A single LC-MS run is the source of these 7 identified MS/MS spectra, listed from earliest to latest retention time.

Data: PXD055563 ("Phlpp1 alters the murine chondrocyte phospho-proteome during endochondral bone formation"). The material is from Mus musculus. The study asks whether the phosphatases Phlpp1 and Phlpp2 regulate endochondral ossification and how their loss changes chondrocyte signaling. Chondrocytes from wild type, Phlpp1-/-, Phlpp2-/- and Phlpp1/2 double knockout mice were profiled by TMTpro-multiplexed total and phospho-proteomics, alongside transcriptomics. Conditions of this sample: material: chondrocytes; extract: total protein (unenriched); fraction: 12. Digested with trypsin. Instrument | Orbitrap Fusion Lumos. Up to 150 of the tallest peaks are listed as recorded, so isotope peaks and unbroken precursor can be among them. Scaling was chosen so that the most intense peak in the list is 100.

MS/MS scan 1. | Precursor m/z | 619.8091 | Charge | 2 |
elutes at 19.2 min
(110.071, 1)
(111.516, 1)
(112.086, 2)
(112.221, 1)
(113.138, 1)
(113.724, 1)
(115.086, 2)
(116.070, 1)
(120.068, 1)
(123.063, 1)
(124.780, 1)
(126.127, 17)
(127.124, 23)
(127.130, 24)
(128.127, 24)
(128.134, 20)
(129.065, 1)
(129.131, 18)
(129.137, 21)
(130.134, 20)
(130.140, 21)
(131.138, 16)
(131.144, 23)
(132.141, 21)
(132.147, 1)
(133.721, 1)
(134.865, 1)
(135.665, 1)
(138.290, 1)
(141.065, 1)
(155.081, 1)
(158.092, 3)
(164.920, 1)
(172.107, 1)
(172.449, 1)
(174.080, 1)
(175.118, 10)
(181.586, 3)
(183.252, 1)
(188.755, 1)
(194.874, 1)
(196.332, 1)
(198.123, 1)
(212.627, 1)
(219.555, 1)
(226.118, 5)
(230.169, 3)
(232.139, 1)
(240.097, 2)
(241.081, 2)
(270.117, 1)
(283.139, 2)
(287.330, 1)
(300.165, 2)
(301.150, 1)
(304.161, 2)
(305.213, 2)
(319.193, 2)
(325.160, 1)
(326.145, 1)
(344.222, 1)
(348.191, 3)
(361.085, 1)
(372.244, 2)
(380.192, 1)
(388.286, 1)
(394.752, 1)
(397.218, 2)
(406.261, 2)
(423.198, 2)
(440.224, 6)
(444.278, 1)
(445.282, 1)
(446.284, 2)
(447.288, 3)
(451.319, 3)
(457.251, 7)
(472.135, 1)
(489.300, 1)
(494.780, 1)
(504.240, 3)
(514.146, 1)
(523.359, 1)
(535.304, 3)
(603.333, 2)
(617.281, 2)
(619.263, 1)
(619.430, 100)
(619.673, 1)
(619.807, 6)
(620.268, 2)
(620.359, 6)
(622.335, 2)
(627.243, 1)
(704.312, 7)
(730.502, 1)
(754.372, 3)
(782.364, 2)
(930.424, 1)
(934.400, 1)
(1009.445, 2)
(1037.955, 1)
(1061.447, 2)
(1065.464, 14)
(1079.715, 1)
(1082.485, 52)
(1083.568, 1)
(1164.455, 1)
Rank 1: [TMTpro]-TESC[Carbamidomethyl]PQGR 0.99
Modifications: a TMTpro tag on the N-terminus and carbamidomethylation on C4
Formula: C43[13C]7H84N14[15N]2O18S
Intensity explained: 53%
Bonds covered: 6 of 7
Source protein: S1 RNA-binding domain-containing protein 1 (Srbd1, Q497V5)
Peak annotations:
- immonium R-NH3, 112.09
- reporter ion, 126.13
- reporter ion, 127.12
- reporter ion, 127.13
- reporter ion, 128.13
- reporter ion, 128.13
- reporter ion, 129.13
- reporter ion, 129.14
- reporter ion, 130.13
- reporter ion, 130.14
- reporter ion, 131.14
- reporter ion, 131.14
- reporter ion, 132.14
- reporter ion, 132.15
- y1-NH3, 158.09
- y1, 175.12
- y2, 232.14
- internal PQG, 283.14
- intact tag, 305.21
- b1, 406.26
- y4-NH3, 440.22
- y4, 457.25
- b2, 535.30
- y5, 617.28
- parent++, 619.81
- b3, 622.34
- y6, 704.31
- a4, 754.37
- b4, 782.36

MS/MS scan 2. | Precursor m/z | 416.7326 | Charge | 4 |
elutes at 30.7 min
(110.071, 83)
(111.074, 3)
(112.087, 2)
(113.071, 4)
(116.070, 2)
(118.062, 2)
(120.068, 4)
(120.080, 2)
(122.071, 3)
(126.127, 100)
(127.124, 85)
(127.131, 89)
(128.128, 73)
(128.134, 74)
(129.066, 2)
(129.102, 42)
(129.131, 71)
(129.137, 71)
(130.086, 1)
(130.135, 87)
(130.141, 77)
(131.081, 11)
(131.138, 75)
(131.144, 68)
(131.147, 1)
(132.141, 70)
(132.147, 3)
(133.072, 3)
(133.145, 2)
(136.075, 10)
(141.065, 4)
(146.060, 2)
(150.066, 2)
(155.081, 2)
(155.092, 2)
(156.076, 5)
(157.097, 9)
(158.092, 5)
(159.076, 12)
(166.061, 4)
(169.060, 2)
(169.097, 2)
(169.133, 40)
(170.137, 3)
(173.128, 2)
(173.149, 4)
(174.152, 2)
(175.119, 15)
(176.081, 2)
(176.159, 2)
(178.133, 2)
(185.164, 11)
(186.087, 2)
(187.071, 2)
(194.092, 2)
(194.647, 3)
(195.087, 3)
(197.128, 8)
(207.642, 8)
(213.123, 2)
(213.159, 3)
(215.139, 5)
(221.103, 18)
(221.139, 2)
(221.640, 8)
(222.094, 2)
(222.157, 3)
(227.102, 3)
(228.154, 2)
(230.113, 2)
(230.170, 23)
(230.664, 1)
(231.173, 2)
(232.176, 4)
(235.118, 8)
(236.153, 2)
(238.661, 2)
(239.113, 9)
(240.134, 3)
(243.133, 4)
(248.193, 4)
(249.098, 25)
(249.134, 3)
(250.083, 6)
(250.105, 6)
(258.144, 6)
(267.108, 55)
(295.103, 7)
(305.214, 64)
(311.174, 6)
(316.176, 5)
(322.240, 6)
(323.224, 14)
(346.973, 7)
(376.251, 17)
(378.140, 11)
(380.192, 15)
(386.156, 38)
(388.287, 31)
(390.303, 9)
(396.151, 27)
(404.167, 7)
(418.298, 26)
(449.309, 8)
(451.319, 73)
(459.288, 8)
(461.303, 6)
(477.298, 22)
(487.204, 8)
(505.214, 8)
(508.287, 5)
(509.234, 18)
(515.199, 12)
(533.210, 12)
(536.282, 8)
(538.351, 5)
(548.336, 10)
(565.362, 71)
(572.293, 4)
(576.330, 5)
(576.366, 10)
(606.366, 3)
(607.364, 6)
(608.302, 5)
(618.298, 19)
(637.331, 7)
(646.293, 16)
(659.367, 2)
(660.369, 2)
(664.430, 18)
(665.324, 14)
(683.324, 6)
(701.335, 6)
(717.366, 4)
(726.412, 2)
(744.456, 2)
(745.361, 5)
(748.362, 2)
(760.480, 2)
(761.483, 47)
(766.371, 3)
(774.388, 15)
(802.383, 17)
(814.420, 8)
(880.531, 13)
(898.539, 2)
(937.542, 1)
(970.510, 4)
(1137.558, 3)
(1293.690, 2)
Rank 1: TGVIEHEHPVNK[TMTpro] 0.99
Modifications: a TMTpro tag on K12
Formula: C67[13C]7H119N19[15N]2O22
Intensity explained: 64%
Bonds covered: 9 of 11
Source protein: Disabled homolog 2 (Dab2, P98078)
Peak annotations:
- immonium H, 110.07
- immonium H isotope, 111.07
- reporter ion, 126.13
- reporter ion, 127.12
- reporter ion, 127.13
- reporter ion, 128.13
- reporter ion, 128.13
- reporter ion, 129.13
- reporter ion, 129.14
- reporter ion, 130.14
- reporter ion, 130.14
- reporter ion, 131.14
- reporter ion, 131.14
- reporter ion, 131.15
- reporter ion, 132.14
- reporter ion, 132.15
- reporter ion, 133.15
- b2-H2O, 141.07
- b2, 159.08
- b3-H2O, 240.13
- b3, 258.14
- intact tag, 305.21
- internal EHE-H2O, 378.14
- internal IEH, 380.19
- internal HEH-H2O, 386.16
- internal EHE, 396.15
- internal HEH, 404.17
- y1, 451.32
- internal IEHE, 509.23
- internal EHEH, 533.21
- y2-NH3, 548.34
- y2, 565.36
- b6, 637.33
- y3, 664.43
- y4-NH3, 744.46
- b7-H2O, 748.36
- y4, 761.48
- b7, 766.37
- y5, 898.54
- y8, 1293.69

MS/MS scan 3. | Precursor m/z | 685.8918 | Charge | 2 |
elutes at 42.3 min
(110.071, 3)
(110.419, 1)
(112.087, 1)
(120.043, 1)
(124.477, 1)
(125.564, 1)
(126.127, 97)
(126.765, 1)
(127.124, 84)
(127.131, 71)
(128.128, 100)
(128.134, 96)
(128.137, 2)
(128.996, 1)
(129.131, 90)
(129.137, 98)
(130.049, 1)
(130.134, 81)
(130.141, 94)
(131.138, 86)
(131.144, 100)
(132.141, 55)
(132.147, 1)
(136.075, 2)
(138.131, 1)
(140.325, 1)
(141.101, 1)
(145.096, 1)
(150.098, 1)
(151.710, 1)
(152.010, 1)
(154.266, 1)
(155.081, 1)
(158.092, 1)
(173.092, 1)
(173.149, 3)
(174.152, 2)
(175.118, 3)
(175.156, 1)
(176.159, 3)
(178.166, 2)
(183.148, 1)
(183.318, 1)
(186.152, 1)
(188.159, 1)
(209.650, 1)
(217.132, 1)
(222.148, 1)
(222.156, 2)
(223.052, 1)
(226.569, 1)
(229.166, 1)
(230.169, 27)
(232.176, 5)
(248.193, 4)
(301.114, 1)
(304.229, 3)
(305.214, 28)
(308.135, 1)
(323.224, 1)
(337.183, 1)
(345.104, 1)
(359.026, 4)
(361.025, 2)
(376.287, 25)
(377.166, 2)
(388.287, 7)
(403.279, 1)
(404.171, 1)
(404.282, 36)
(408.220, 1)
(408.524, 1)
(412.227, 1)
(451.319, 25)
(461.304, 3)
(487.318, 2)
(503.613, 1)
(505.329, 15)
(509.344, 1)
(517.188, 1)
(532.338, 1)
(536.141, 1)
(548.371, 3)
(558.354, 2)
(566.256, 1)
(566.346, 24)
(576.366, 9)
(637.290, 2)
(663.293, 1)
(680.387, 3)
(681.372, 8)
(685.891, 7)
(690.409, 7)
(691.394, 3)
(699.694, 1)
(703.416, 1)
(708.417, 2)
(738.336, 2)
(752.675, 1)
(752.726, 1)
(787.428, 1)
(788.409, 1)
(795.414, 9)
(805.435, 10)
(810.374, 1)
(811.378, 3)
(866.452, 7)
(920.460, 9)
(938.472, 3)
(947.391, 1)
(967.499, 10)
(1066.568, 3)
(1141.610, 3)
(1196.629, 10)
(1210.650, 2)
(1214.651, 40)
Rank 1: [TMTpro]-VTANN[Deamidated]DK[TMTpro] 0.98
Modifications: a TMTpro tag on the N-terminus, deamidation on N5 and a TMTpro tag on K7
Formula: C46[13C]14H101N11[15N]4O20
Intensity explained: 87%
Bonds covered: 6 of 6
Source protein: Filamin-A (Flna, Q8BTM8)
Peak annotations:
- reporter ion, 126.13
- reporter ion, 127.12
- reporter ion, 127.13
- reporter ion, 128.13
- reporter ion, 128.13
- reporter ion, 128.14
- reporter ion, 129.13
- reporter ion, 129.14
- reporter ion, 130.13
- reporter ion, 130.14
- reporter ion, 131.14
- reporter ion, 131.14
- reporter ion, 132.14
- reporter ion, 132.15
- internal TA-CO, 145.10
- internal TA-H2O, 155.08
- internal TA, 173.09
- internal ANN[Deamidated], 301.11
- intact tag, 305.21
- internal NN[Deamidated]D, 345.10
- a1, 376.29
- b1, 404.28
- y1, 451.32
- b2-H2O, 487.32
- b2, 505.33
- a3, 548.37
- b3-H2O, 558.35
- y2, 566.35
- b3, 576.37
- y3, 681.37
- parent++, 685.89
- b4, 690.41
- b5-H2O, 787.43
- b5-NH3, 788.41
- y4, 795.41
- b5, 805.44
- y5, 866.45
- b6, 920.46
- y6, 967.50

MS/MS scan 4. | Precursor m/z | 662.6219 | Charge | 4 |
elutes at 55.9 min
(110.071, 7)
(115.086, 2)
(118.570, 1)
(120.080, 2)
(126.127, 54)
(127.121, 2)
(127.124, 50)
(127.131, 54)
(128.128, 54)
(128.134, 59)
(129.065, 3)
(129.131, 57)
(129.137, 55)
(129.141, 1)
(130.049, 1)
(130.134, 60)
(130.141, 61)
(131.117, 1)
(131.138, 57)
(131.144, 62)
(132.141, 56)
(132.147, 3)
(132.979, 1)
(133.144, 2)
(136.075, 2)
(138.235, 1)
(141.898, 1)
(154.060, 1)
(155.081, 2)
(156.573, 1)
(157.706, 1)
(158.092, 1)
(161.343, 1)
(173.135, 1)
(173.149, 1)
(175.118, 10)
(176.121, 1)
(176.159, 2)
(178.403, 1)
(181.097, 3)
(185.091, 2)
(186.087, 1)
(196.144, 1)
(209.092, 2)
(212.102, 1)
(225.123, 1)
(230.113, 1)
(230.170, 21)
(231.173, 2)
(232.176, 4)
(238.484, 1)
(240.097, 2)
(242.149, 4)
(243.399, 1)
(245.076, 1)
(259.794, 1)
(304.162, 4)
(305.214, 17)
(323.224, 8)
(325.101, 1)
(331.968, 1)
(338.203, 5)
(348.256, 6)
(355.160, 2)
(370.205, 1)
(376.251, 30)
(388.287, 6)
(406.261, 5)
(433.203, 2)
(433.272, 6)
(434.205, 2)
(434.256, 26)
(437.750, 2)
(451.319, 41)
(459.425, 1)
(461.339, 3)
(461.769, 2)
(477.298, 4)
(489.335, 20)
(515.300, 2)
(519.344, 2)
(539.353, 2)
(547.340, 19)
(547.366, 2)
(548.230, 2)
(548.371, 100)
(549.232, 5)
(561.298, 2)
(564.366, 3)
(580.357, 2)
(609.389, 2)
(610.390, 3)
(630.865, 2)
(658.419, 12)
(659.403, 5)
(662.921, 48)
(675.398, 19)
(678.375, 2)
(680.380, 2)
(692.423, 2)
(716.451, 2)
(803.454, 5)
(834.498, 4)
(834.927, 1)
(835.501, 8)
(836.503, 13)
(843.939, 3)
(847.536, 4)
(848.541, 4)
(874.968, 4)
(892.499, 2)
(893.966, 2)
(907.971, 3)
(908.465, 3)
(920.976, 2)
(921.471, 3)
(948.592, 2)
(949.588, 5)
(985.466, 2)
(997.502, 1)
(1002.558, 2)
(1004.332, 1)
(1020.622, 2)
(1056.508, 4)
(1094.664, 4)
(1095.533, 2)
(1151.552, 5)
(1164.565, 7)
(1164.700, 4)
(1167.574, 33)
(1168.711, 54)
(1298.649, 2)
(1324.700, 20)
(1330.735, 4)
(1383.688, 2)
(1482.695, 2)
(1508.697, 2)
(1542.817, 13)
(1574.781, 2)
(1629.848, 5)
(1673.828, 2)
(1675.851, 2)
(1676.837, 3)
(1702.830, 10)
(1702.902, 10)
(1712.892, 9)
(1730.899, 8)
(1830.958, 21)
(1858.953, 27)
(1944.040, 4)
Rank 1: [TMTpro]-ELQQAQTARPDSTQIQPK[TMTpro] 0.99
Modifications: a TMTpro tag on the N-terminus and a TMTpro tag on K18
Formula: C101[13C]14H193N29[15N]4O37
Intensity explained: 67%
Bonds covered: 12 of 17
Source protein: PIH1 domain-containing protein 1 (Pih1d1, Q9CQJ2)
Peak annotations:
- reporter ion, 126.13
- reporter ion, 127.12
- reporter ion, 127.12
- reporter ion, 127.13
- reporter ion, 128.13
- reporter ion, 128.13
- reporter ion, 129.13
- reporter ion, 129.14
- reporter ion, 129.14
- reporter ion, 130.13
- reporter ion, 130.14
- reporter ion, 131.14
- reporter ion, 131.14
- reporter ion, 132.14
- reporter ion, 132.15
- reporter ion, 133.14
- intact tag, 305.21
- internal LQQ, 370.21
- a1, 406.26
- b1, 434.26
- y1, 451.32
- a2, 519.34
- b2, 547.34
- y2, 548.37
- y3-H2O, 658.42
- y3-NH3, 659.40
- b3, 675.40
- b4, 803.45
- b14-H2O++, 920.98
- b14-NH3++, 921.47
- b6, 1002.56
- b9, 1330.74
- b11, 1542.82
- b12, 1629.85
- a13, 1702.90
- b13-H2O, 1712.89
- b13, 1730.90
- a14, 1830.96
- b14, 1858.95

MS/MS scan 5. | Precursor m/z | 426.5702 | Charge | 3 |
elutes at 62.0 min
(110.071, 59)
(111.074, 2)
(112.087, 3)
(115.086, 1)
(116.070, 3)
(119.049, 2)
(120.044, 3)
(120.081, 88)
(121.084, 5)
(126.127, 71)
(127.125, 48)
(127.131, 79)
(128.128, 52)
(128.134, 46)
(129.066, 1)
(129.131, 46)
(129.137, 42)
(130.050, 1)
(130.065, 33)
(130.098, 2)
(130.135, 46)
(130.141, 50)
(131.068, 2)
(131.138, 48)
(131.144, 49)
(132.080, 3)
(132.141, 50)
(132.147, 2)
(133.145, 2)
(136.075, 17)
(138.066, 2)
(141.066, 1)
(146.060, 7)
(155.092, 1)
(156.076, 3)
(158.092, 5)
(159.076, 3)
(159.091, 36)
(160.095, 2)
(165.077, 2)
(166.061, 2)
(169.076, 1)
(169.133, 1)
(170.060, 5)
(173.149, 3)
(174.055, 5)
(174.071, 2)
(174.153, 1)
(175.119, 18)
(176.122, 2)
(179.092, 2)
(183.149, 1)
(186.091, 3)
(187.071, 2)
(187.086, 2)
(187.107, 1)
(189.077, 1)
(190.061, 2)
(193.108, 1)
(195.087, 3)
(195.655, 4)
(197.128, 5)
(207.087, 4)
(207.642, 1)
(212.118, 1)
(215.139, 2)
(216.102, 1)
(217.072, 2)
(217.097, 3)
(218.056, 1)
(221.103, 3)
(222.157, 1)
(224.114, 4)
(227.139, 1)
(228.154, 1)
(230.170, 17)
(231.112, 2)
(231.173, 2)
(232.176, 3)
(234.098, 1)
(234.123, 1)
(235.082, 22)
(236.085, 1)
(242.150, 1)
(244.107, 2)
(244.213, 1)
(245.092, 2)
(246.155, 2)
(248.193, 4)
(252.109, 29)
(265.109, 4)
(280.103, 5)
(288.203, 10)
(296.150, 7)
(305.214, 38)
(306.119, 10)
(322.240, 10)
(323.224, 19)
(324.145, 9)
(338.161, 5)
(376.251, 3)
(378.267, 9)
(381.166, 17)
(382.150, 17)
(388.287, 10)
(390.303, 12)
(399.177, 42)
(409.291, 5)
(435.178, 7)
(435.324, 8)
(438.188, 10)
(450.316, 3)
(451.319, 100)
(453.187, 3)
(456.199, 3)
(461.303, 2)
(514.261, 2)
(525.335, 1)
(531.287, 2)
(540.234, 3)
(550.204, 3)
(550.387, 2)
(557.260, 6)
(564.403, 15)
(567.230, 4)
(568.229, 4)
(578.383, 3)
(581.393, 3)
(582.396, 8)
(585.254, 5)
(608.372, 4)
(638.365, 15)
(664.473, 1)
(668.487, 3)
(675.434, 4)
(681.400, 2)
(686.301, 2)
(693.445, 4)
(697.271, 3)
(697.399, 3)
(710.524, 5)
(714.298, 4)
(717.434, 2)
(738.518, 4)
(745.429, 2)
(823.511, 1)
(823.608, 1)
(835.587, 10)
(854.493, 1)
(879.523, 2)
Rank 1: FNHWELK[TMTpro] 0.90
Modifications: a TMTpro tag on K7
Formula: C55[13C]7H89N13[15N]2O14
Intensity explained: 72%
Bonds covered: 4 of 6
Source protein: Bifunctional glutamate/proline--tRNA ligase (Eprs1, Q8CGC7)
Peak annotations:
- immonium H, 110.07
- immonium H isotope, 111.07
- immonium F, 120.08
- immonium F isotope, 121.08
- reporter ion, 126.13
- reporter ion, 127.13
- reporter ion, 127.13
- reporter ion, 128.13
- reporter ion, 128.13
- reporter ion, 129.13
- reporter ion, 129.14
- reporter ion, 130.14
- reporter ion, 130.14
- reporter ion, 131.14
- reporter ion, 131.14
- reporter ion, 132.14
- reporter ion, 132.15
- reporter ion, 133.15
- immonium W, 159.09
- immonium W isotope, 160.10
- internal NH-CO, 224.11
- a2, 234.12
- b2-H2O, 244.11
- b2-NH3, 245.09
- internal NH, 252.11
- internal HW-CO, 296.15
- intact tag, 305.21
- internal HW, 324.15
- b3-H2O, 381.17
- b3-NH3, 382.15
- b3, 399.18
- internal HWE-H2O, 435.18
- internal NHW, 438.19
- y1, 451.32
- internal HWE, 453.19
- a4, 557.26
- y2, 564.40
- internal NHWE, 567.23
- b4-NH3, 568.23
- b4, 585.25
- y3-H2O, 675.43
- a5, 686.30
- y3, 693.45
- b5-NH3, 697.27
- b5, 714.30
- y4, 879.52

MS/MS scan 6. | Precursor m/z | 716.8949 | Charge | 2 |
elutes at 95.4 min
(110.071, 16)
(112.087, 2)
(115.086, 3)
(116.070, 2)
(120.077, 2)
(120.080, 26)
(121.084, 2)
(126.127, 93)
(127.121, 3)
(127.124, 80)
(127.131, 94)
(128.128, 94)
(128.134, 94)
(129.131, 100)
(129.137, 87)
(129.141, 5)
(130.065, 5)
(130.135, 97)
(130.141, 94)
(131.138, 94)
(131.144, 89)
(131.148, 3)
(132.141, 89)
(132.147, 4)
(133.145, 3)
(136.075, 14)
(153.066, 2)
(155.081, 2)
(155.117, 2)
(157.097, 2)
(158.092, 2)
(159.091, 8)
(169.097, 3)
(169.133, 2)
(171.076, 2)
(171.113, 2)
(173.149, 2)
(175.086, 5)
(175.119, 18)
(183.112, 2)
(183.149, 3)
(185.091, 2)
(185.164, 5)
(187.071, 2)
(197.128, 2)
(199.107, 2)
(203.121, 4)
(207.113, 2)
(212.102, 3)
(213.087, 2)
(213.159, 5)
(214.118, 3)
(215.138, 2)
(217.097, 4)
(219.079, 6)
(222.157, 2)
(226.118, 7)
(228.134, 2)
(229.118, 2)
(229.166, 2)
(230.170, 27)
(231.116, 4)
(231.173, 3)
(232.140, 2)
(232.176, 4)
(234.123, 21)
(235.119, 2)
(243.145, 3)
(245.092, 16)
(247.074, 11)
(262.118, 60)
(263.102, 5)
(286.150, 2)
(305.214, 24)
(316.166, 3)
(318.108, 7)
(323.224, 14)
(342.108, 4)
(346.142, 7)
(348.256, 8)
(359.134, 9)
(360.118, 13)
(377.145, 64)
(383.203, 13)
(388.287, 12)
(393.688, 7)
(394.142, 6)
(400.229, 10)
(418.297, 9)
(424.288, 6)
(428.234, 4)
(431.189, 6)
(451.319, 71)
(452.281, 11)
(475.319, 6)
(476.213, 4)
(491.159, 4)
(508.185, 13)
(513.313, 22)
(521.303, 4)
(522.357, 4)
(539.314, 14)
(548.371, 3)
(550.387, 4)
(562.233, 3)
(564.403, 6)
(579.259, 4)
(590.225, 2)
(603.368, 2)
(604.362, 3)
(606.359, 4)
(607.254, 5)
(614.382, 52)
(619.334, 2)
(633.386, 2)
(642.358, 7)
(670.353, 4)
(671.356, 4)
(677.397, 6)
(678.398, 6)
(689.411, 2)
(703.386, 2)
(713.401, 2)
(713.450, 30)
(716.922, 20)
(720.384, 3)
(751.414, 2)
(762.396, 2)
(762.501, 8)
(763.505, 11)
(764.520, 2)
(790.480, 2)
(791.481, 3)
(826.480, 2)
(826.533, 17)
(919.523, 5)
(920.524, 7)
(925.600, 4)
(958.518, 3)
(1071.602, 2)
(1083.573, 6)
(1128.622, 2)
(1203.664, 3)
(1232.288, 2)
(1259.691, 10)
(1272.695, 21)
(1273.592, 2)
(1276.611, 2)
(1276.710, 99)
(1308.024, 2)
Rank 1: NFDMVIVYK[TMTpro] 0.99
Modifications: a TMTpro tag on K9
Formula: C61[13C]7H106N12[15N]2O17S
Intensity explained: 73%
Bonds covered: 7 of 8
Peak annotations:
- immonium F, 120.08
- immonium F isotope, 121.08
- reporter ion, 126.13
- reporter ion, 127.12
- reporter ion, 127.12
- reporter ion, 127.13
- reporter ion, 128.13
- reporter ion, 128.13
- reporter ion, 129.13
- reporter ion, 129.14
- reporter ion, 129.14
- reporter ion, 130.14
- reporter ion, 130.14
- reporter ion, 131.14
- reporter ion, 131.14
- reporter ion, 131.15
- reporter ion, 132.14
- reporter ion, 132.15
- reporter ion, 133.15
- immonium Y, 136.08
- internal VI-CO, 185.16
- internal MV-CO, 203.12
- internal VI, 213.16
- internal DM-CO, 219.08
- internal MV, 231.12
- a2, 234.12
- b2-NH3, 245.09
- internal DM, 247.07
- b2, 262.12
- internal FD, 263.10
- intact tag, 305.21
- internal DMV, 346.14
- b3-H2O, 359.13
- b3-NH3, 360.12
- b3, 377.15
- internal FDM, 394.14
- y1, 451.32
- b4-NH3, 491.16
- b4, 508.19
- a5, 579.26
- b5-NH3, 590.23
- b5, 607.25
- y2, 614.38
- y3, 713.45
- y4, 826.53
- y5, 925.60

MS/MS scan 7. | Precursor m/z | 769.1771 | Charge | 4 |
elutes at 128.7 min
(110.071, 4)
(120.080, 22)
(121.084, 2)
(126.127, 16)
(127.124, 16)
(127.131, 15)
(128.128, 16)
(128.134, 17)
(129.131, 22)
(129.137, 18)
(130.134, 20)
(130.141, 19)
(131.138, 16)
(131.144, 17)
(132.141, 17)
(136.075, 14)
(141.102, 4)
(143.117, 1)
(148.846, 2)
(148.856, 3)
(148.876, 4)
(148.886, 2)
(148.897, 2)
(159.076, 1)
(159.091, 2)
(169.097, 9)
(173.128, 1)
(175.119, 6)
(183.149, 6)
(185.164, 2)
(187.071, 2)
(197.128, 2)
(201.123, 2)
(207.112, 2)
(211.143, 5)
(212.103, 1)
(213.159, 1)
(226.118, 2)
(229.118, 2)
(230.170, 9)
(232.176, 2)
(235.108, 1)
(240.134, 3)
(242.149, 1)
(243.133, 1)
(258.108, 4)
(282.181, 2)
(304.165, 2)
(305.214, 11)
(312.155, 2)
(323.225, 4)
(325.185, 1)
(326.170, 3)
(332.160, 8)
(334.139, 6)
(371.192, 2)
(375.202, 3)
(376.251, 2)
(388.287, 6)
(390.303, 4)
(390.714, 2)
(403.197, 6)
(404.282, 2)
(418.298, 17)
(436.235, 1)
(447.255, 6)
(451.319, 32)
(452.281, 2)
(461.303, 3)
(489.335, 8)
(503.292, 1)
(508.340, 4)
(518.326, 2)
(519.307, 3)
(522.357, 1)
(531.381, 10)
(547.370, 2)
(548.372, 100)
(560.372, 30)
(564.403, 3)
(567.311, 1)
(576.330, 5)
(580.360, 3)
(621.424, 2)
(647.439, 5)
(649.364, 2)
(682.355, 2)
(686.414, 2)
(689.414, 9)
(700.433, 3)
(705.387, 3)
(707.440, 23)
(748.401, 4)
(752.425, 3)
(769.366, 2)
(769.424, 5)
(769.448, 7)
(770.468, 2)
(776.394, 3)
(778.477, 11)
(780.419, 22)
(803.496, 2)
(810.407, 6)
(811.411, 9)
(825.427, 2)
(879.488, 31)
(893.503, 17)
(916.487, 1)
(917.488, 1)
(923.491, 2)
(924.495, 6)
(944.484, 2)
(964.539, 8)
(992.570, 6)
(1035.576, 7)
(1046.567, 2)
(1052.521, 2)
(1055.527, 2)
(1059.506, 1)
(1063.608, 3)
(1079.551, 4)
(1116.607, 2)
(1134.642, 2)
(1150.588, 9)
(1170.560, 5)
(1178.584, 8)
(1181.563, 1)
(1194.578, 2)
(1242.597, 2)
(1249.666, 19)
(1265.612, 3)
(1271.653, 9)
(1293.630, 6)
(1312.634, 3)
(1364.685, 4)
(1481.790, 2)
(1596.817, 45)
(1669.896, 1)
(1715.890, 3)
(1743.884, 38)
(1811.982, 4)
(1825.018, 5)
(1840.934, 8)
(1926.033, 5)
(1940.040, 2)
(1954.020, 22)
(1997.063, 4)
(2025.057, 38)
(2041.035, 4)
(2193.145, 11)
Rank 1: [TMTpro]-IAAFADAAVDPIDFPLAPAYAVPK[TMTpro] with a sodium ion in place of a proton (+21.982 Da); the site is not settled 0.90
Source protein: Acetyl-CoA acetyltransferase, mitochondrial (Acat1, Q8QZT1)
Peak annotations:
- immonium F, 120.08
- immonium F isotope, 121.08
- reporter ion, 126.13
- reporter ion, 127.12
- reporter ion, 127.13
- reporter ion, 128.13
- reporter ion, 128.13
- reporter ion, 129.13
- reporter ion, 129.14
- reporter ion, 130.13
- reporter ion, 130.14
- reporter ion, 131.14
- reporter ion, 131.14
- reporter ion, 132.14
- immonium Y, 136.08
- internal AP-CO, 141.10
- internal AD-CO, 159.08
- internal AP, 169.10
- internal PI-CO, 183.15
- internal AD, 187.07
- internal VP, 197.13
- internal ID-CO, 201.12
- internal AY-CO, 207.11
- internal PI, 211.14
- internal ID, 229.12
- internal AY, 235.11
- internal APA, 240.13
- internal AAV, 242.15
- internal ADA, 258.11
- internal PLA, 282.18
- intact tag, 305.21
- internal PID, 326.17
- internal PAY, 332.16
- internal FAD, 334.14
- a1, 390.30
- internal APAY, 403.20
- b1, 418.30
- y1, 451.32
- b2, 489.34
- y2, 548.37
- b3, 560.37
- y3, 647.44
- b4, 707.44
- b5, 778.48
- b6, 893.50
- b7, 964.54
- b8, 1035.58
- y17-H2O++, 1046.57
- b9, 1134.64
- b10, 1271.65
- b12, 1481.79
- b13, 1596.82
- a14, 1715.89
- b14, 1743.88
- b15, 1840.93
- a16, 1926.03
- y15, 1940.04
- b16, 1954.02
- a17, 1997.06
- b17, 2025.06
- b19, 2193.15